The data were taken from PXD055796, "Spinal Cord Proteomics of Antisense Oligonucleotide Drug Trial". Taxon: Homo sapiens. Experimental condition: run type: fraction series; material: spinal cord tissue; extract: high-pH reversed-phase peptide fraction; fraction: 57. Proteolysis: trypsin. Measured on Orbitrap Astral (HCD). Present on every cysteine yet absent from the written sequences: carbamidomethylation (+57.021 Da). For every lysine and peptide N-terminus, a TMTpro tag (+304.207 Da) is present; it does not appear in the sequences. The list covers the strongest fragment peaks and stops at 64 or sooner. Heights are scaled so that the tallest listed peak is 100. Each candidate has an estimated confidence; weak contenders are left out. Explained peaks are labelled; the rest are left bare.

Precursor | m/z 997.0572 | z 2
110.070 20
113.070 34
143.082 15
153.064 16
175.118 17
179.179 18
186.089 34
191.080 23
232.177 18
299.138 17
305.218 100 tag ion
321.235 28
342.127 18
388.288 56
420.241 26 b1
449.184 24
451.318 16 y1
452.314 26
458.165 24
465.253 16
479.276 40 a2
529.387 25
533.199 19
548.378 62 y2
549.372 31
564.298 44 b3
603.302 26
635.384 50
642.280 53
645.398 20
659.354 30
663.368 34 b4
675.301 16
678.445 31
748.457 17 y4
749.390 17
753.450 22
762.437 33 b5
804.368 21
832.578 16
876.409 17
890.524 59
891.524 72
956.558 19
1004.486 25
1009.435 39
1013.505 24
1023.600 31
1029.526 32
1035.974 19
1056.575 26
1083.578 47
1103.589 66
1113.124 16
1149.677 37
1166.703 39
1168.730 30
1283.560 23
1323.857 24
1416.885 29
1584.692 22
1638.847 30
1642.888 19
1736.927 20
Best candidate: DSGVVPVGTEEAPK
Chance of being right: 90%
Close rivals: none close
Theoretical neutral mass: 1992.1025 Da | Mass error: -1.3 ppm | Matched intensity: 19% | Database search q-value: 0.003 | Precursor neutral mass: 1992.100 Da | Residues whose order the peaks leave open: S2-G3, P6-E10, E11-A12